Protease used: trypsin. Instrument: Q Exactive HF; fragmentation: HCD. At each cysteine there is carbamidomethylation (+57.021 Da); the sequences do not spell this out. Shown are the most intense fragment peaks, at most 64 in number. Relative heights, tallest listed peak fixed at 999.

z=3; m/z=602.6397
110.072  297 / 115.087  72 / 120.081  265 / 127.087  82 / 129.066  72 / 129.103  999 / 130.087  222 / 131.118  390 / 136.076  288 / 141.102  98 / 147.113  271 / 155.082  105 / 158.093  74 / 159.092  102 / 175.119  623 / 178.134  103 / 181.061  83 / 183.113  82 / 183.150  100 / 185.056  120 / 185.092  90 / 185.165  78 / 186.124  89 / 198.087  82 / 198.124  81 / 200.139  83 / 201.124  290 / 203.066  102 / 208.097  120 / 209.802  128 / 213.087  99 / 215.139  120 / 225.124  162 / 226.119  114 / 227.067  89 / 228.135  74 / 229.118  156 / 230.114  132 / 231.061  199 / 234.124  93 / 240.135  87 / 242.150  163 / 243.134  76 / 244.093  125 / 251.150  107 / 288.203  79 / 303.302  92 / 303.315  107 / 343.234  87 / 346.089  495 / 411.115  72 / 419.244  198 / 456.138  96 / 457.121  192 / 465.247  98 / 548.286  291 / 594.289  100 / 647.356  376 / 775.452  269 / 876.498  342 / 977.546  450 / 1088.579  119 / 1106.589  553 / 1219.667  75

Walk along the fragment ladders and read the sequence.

The precursor's neutral mass is 1804.897 Da, given m/z 602.6397 and charge 3+.

Beginning at water plus a proton (19.018), read the y ions from the C-terminus:
y1 175.119: +156.101 = R
y2 288.203: +113.084 = L/I
y3 419.244: +131.041 = M
y4 548.286: +129.042 = E
y5 647.356: +99.070 = V
y6 775.452: +128.096 = K
y7 876.498: +101.046 = T
y8 977.546: +101.048 = T
y9 1106.589: +129.043 = E
y10 1219.667: +113.078 = L/I
Final y -> MH+: 586.24 = a gap of unknown composition

From these steps alone: <gap 586.24>LETTKVEMLR. Leu and Ile weigh the same, so both are written L.

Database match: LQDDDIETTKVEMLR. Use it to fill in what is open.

The gap of 586.24 is LQDDD, calculated 586.223.
The whole peptide comes to 1804.888 Da, against 1804.897 measured.

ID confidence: 0.99
Ions assigned: 175.119 y_1; 1106.589 y_9; 346.089 DDD internal; 977.546 y_8; 647.356 y_5; 876.498 y_7; 548.286 y_4; 775.452 y_6; 419.244 y_3; 242.150 b_2; 225.124 b_2-NH3; 1088.579 y_9-H2O; 288.203 y_2; 1219.667 y_10; 158.093 y_1-NH3